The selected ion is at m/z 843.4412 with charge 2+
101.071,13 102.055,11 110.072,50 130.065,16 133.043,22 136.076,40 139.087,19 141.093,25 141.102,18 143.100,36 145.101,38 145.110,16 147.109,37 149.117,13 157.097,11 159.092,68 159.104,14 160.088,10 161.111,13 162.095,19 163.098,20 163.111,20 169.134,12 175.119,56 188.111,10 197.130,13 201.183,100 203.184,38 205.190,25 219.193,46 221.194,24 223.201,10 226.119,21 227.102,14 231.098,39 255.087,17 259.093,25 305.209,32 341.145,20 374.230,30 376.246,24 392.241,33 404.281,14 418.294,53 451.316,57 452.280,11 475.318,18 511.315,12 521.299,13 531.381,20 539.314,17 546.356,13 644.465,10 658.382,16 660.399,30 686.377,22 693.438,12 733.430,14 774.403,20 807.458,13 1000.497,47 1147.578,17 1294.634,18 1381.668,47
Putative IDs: {"[iTRAQ8plex]-SFFPENWLWR": "almost certain, 98%"}
Modified residues: an iTRAQ 8-plex tag on the N-terminus
Error: +0.6 ppm
Cleavages seen: 5 of 9
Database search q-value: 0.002
Observed mass: 1684.868 Da
Ions assigned: 175.119 (y1+), 774.403 (y5+), 1000.497 (y7+), 1147.578 (y8+), 1294.634 (y9+), 392.241 (b1+), 539.314 (b2+), 686.377 (b3+), 521.299 (b2-H2O+), 511.315 (a2+), 658.382 (a3+), 341.145 (PEN internal), 102.055 (immonium E), 159.092 (immonium W)

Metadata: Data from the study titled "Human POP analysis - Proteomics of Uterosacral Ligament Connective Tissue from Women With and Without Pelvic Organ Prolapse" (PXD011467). Organism of origin: Homo sapiens. The study looks for proteins that differ in uterosacral ligament connective tissue between women with pelvic organ prolapse and control women. Tissue from four prolapse patients and four controls was labelled with iTRAQ, and the labelled samples were pooled and analysed together; candidates were checked by western blot. Proteins were digested with trypsin. Acquisition was done on Q Exactive.